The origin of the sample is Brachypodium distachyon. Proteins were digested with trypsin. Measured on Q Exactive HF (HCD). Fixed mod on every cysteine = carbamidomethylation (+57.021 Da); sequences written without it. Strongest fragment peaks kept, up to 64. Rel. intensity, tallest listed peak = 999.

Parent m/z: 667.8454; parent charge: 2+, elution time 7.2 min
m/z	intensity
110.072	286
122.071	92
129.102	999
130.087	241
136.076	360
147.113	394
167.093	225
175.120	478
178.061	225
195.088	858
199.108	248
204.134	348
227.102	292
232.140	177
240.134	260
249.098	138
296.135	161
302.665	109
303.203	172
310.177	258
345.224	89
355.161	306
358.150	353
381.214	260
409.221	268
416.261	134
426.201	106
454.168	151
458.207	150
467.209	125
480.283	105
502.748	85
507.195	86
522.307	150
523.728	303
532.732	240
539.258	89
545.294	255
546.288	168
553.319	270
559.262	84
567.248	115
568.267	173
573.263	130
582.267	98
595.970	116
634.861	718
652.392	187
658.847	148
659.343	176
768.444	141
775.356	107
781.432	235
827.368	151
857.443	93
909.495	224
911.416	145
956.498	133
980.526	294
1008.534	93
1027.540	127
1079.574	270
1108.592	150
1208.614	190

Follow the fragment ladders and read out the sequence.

Precursor (2+) at m/z 667.8454: neutral mass 1333.676 Da.

y fragments, read from the C-terminus, starting with one water and one proton (19.018):
y1 175.120: +156.102 = R
y3 345.224: +170.104 = a gap, perhaps A + V, or G + L/I
y4 416.261: +71.037 = A
y5 553.319: +137.058 = H
y6 652.392: +99.073 = V
y7 781.432: +129.040 = E
y8 909.495: +128.063 = Q
y9 980.526: +71.031 = A
y10 1108.592: +128.066 = Q
Delta mass, final y ion to intact peptide (MH+): 226.09 = a gap, perhaps E + P

b series (read from the N-terminus; start 1.007, a proton):
b2 227.102: +226.095 = a gap, perhaps E + P
b3 355.161: +128.059 = Q
b4 426.201: +71.040 = A

What the steps support is [gap 226.095]QAQEVHA[gap 170.104]R; they leave the rest open.

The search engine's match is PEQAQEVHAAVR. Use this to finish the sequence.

226.095 = PE (calculated 226.095)
170.104 = AV (calculated 170.106)
Total: 1333.674 Da calculated, 1333.676 Da from the precursor.

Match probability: 99%
Marked peaks: 175.120: y1, 345.224: y3, 416.261: y4, 553.319: y5, 652.392: y6, 781.432: y7, 909.495: y8, 980.526: y9, 1108.592: y10, 227.102: b2, 355.161: b3, 426.201: b4, 546.288: y10-NH3++, 199.108: a2, 658.847: precursor-H2O++, 110.072: Imm-H, 659.343: precursor-H2O++ M+1